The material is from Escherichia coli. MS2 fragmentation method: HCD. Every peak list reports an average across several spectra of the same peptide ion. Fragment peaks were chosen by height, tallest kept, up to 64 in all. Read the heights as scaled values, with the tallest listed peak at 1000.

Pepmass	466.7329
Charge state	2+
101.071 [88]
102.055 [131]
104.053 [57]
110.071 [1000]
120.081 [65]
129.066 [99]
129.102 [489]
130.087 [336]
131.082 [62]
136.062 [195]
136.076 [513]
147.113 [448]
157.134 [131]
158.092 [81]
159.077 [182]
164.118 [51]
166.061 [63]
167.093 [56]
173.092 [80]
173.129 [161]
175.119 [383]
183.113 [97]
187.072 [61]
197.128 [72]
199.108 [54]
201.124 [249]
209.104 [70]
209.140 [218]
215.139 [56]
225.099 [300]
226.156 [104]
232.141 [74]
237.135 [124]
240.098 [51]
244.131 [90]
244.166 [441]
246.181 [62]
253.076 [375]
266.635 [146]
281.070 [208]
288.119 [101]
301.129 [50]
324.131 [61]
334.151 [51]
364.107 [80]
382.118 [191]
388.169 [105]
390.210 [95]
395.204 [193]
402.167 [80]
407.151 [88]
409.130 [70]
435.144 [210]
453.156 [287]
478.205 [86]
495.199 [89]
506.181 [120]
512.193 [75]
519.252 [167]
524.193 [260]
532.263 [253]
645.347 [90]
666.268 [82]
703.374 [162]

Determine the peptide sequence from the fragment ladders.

For the precursor at m/z 466.7329 in charge state 2+, the neutral mass is 931.451 Da.

y series, C-terminal residue first, counted from water plus a proton (19.018):
y1 175.119: +156.101 = R
y2 232.141: +57.022 = G
y3 395.204: +163.063 = Y
y4 532.263: +137.059 = H
y5 645.347: +113.084 = L/I
Spacing between the final y ion and MH+: 287.11 = a gap, perhaps T + W

b series, read from the N-terminus, beginning at a proton (1.007):
b2 159.077: +158.070 = a gap, perhaps A + S, or G + T
b3 288.119: +129.042 = E

The steps fix [158.070 Da]ELHYGR, where a mass stands for residues that they leave open. Each L may be isoleucine.

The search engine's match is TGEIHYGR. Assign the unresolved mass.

- TG: calculated 158.069, observed 158.070
Whole peptide: calculated 931.451 Da, measured 931.451.

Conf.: secure, 99%
Peaks accounted for:
| m/z | ion |
|---|---|
| 175.119 | y1+ +R |
| 232.141 | y2+ +G |
| 395.204 | y3+ +Y |
| 532.263 | y4+ +H |
| 266.635 | y4++ |
| 645.347 | y5+ +I |
| 159.077 | b2+ +TG |
| 288.119 | b3+ +E |
| 158.092 | y1-NH3+ |
| 131.082 | a2+ |
| 102.055 | imm E |
| 110.071 | imm H |
| 136.076 | imm Y |